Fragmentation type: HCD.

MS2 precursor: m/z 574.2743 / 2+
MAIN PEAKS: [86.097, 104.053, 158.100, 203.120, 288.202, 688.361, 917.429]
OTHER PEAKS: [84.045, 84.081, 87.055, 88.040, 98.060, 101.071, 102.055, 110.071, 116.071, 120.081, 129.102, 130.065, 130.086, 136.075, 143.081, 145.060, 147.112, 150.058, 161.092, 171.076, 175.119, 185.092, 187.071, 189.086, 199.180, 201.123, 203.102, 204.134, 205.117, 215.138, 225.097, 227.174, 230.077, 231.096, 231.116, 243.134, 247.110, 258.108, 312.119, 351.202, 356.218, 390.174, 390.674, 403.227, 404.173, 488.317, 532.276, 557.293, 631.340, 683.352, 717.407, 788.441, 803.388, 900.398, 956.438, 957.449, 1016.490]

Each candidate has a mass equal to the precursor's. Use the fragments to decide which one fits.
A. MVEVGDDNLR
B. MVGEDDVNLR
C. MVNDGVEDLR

C = MVNDGVEDLR. Series b and y, matched ions: 5 for A, 5 for B and 10 for C.

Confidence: firm, 99%
Peak annotations: 84.045 = imm E-H2O; 86.097 = imm L/I; 87.055 = imm N; 88.040 = imm D; 102.055 = imm E; 104.053 = imm M; 175.119 = y(1); 203.120 = a(2); 230.077 = internal ND; 231.116 = b(2); 288.202 = y(2); 403.227 = y(3); 532.276 = y(4); 631.340 = y(5); 688.361 = y(6); 803.388 = y(7); 900.398 = y(8)-NH3; 917.429 = y(8); 1016.490 = y(9)